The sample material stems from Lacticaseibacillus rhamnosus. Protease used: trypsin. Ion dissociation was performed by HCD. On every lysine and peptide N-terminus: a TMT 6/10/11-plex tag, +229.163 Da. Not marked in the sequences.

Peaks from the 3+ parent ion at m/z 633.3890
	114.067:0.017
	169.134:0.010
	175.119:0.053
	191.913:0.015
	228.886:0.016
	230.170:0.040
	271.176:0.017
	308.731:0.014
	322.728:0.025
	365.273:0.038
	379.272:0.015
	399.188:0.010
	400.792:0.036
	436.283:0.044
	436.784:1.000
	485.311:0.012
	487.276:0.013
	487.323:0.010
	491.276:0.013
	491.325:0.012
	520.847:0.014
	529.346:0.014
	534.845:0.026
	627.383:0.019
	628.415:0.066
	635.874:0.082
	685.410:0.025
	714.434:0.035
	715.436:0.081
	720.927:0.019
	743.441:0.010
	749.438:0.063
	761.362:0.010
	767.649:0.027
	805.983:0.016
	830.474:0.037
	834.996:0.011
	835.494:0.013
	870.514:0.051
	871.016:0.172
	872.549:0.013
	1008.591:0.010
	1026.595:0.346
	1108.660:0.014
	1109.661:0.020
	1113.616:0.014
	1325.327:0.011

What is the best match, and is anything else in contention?
GKIDPVSDVAGLIR
Match probability: 0.99
Next best: n/a

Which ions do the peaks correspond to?
m/z 175.119: y_1
m/z 230.170: whole tag
m/z 271.176: y_2-NH3
m/z 322.728: b_2^2
m/z 379.272: b_3^2
m/z 399.188: int DPVS
m/z 436.784: b_4^2
m/z 485.311: b_5^2
m/z 529.346: y_5
m/z 534.845: b_6^2
m/z 627.383: precursor-H2O^3
m/z 628.415: y_6
m/z 635.874: b_8^2
m/z 685.410: b_9^2
m/z 720.927: b_10^2
m/z 743.441: y_7
m/z 749.438: b_11^2
m/z 805.983: b_12^2
m/z 830.474: y_8
m/z 1008.591: y_10-H2O
m/z 1026.595: y_10

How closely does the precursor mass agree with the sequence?
Against the calculated m/z of 633.3874, the error is +2.6 ppm.

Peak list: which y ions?
y1, y5, y6, y7, y8 and y10.

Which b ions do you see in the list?
b2, b3, b4, b5, b6, b8, b9, b10, b11 and b12.